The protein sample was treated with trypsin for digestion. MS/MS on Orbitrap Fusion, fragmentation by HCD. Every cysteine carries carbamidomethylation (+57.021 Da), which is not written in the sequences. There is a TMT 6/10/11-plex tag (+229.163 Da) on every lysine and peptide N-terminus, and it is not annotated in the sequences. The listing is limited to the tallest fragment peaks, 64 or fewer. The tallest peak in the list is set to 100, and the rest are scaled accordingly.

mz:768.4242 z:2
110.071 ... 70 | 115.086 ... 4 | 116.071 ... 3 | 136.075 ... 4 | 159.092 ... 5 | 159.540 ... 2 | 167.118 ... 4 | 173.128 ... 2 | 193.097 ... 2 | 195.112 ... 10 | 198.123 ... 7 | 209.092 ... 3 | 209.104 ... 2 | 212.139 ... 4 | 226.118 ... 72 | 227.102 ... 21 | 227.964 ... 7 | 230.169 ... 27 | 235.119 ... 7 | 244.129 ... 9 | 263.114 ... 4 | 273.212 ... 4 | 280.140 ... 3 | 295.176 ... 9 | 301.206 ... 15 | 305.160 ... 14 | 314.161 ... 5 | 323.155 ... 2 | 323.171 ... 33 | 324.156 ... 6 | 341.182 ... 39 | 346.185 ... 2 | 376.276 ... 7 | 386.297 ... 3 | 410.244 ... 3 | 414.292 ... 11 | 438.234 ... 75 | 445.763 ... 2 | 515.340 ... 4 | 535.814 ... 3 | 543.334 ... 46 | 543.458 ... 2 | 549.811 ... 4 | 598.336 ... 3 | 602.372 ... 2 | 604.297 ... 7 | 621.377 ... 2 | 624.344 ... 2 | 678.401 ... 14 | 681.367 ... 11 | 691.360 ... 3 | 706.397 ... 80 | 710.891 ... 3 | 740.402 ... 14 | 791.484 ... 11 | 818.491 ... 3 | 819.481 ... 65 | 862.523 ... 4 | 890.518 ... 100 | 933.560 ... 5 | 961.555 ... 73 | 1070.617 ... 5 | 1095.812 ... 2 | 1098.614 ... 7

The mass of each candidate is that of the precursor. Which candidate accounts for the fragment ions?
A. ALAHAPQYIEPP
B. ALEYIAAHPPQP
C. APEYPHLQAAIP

Answer: B

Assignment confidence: 99%
Peak annotations:
m/z 110.071: H immonium
m/z 116.071: y1
m/z 136.075: Y immonium
m/z 167.118: int PP-CO
m/z 195.112: int PP
m/z 209.104: int AH
m/z 226.118: y2-H2O
m/z 227.102: y2-NH3
m/z 230.169: whole tag
m/z 235.119: int HP
m/z 244.129: y2
m/z 273.212: a1
m/z 280.140: int AAH
m/z 301.206: b1
m/z 323.171: y3-H2O
m/z 324.156: y3-NH3
m/z 341.182: y3
m/z 386.297: a2
m/z 414.292: b2
m/z 438.234: y4
m/z 515.340: a3
m/z 543.334: b3
m/z 549.811: b8^2
m/z 598.336: b9^2
m/z 678.401: a4
m/z 706.397: b4
m/z 710.891: b11^2
m/z 791.484: a5
m/z 819.481: b5
m/z 862.523: a6
m/z 890.518: b6
m/z 933.560: a7
m/z 961.555: b7
m/z 1070.617: a8
m/z 1098.614: b8